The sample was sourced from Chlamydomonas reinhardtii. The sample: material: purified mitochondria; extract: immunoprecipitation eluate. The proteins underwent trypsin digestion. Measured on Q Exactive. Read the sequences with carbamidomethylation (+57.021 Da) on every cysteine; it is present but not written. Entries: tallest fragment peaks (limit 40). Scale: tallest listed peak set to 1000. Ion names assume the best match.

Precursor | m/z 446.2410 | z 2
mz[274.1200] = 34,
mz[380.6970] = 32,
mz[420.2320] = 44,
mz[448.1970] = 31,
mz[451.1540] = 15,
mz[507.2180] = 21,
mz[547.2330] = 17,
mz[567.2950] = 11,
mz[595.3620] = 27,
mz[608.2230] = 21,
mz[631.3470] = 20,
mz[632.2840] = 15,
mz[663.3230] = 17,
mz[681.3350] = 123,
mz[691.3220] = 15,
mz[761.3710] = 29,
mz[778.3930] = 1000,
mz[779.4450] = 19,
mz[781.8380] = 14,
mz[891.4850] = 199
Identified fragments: [(274.1200, "WS internal"), (380.6970, "y6-18(2+)"), (420.2320, "y3"), (448.1970, "NFW internal"), (567.2950, "y4"), (632.2840, "PNFWS internal"), (663.3230, "y5-18"), (681.3350, "y5"), (761.3710, "y6-17"), (778.3930, "y6")]
Candidate sequences:
  IPNFWSK (99%)
Elemental formula: C44H62N10O10
Explained intensity: 78%
Cleavages seen: 4 of 6
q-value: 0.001
Precursor neutral mass: 890.467 Da